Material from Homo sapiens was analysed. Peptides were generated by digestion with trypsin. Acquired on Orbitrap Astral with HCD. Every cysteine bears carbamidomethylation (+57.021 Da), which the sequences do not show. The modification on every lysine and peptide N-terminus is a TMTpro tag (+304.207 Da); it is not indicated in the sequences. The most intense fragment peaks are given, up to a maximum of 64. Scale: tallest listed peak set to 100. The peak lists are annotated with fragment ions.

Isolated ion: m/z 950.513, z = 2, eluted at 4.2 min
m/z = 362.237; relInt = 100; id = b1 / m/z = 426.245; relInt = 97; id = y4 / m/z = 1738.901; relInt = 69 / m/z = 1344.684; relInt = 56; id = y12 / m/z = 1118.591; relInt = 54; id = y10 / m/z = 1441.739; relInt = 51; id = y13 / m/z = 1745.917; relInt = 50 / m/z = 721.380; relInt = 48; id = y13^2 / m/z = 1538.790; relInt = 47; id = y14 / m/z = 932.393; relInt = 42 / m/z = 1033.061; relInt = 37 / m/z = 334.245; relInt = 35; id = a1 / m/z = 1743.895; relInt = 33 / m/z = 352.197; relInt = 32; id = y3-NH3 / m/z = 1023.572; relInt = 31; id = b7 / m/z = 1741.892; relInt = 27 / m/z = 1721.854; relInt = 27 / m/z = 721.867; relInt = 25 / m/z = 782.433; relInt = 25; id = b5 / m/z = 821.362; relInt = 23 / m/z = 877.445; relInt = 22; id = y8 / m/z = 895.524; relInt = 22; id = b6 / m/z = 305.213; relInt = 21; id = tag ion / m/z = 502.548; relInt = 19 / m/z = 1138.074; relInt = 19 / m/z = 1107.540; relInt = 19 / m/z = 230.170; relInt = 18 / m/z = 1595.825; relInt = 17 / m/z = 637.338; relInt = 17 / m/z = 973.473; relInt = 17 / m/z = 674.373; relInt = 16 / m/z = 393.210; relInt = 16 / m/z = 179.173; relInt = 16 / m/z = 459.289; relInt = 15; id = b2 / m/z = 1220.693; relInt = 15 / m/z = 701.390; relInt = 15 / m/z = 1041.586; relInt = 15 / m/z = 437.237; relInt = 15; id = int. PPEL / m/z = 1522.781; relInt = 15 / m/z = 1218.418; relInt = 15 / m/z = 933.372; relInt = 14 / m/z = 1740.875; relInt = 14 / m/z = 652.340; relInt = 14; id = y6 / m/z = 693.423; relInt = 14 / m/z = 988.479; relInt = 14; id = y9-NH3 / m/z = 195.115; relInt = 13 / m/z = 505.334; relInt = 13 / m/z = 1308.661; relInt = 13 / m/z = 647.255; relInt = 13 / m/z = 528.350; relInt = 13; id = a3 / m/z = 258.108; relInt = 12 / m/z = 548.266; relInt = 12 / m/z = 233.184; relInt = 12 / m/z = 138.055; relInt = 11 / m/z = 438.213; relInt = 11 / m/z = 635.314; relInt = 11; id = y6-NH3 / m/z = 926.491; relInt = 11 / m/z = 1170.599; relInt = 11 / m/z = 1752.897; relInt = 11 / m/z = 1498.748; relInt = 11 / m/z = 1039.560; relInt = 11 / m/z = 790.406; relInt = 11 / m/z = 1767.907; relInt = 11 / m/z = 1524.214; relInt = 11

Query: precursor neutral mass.
1899.011 Da, i.e. (m/z − 1.00728) × 2.

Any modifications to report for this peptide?
None.

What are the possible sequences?
GPPPELQPQPEGPPR
Estimated confidence: 99%

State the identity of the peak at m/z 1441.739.
The m/z 1441.739 peak is y13, meaning the last 13 residues (PPELQPQPEGPPR), charge 1+.